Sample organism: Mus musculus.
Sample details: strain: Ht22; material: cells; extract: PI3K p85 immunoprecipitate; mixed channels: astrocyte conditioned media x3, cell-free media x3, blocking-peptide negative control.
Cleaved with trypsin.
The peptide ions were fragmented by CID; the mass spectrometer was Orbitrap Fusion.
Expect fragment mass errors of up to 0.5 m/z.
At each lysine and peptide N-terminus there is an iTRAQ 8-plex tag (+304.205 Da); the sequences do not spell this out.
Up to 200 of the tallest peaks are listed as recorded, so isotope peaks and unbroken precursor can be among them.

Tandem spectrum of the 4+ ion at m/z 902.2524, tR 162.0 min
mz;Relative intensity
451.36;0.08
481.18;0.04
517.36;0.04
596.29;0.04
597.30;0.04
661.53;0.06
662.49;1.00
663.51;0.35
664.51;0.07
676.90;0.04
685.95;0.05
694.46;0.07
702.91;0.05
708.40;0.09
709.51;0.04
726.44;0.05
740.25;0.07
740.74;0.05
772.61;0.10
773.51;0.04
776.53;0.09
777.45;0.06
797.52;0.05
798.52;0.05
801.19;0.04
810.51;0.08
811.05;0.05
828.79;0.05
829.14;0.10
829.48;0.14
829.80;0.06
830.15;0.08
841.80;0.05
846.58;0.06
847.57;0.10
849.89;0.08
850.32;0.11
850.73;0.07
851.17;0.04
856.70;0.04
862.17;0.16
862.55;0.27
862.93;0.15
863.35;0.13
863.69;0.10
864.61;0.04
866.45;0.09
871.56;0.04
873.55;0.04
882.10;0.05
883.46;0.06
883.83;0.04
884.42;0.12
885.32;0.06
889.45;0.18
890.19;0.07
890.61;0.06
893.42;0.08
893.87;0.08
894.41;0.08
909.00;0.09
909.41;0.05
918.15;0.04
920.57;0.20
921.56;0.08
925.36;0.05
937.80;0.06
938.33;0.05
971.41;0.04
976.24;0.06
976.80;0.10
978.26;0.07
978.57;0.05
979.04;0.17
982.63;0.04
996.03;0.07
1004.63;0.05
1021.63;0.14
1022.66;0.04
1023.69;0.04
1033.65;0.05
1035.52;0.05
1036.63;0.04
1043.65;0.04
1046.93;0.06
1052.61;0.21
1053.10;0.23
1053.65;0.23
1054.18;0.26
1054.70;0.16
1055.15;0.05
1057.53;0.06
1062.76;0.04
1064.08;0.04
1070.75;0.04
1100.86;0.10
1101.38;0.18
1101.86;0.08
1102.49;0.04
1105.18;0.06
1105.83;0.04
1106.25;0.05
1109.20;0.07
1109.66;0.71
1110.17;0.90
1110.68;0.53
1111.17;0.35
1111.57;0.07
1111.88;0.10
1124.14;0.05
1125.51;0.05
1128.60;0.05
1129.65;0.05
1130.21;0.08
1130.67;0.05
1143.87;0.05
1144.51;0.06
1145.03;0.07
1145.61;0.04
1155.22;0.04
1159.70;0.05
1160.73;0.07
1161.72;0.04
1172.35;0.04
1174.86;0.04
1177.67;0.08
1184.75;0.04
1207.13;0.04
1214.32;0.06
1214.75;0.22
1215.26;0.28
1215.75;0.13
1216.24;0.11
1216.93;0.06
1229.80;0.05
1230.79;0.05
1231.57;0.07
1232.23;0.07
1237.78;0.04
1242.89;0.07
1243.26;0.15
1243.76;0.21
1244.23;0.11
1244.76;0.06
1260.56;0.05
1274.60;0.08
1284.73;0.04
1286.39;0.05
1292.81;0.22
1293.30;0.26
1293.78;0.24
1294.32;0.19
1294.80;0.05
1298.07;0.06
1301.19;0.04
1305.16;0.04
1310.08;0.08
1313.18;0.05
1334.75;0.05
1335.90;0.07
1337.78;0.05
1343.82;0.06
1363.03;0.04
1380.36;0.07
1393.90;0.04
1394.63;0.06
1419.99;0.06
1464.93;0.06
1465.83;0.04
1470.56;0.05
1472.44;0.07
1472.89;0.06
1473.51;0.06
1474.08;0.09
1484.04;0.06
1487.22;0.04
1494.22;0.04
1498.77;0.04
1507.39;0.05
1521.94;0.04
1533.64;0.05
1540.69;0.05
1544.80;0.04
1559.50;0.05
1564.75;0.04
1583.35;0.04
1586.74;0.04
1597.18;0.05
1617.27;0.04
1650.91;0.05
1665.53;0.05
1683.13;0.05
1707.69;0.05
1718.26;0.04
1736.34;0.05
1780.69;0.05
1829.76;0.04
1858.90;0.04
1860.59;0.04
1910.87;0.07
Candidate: MALNLWPVPHGLEDLLNPIGVTGSNPNK at M+1 (prob. 50%) / MALNLWPVPHGLEDLLN[Deamidated]PIGVTGSNPNK (prob. 35%)
Protein's organism: Mus musculus
Neutral mass: 3604.980 Da (M+1 peak)
Ions assigned for the leading candidate: 451.36: y_1, 662.49: y_3, 663.51: y_3 M+1, 776.53: y_4, 777.45: y_4 M+1, 829.48: b_5-H2O, 847.57: b_5, 920.57: y_6, 921.56: y_6 M+1, 1021.63: y_7, 1022.66: y_7 M+1, 1052.61: b_16^2+, 1100.86: b_17-H2O^2+, 1109.66: b_17^2+, 1130.67: b_7, 1177.67: y_9, 1214.75: b_19^2+, 1243.26: b_20^2+, 1292.81: b_21^2+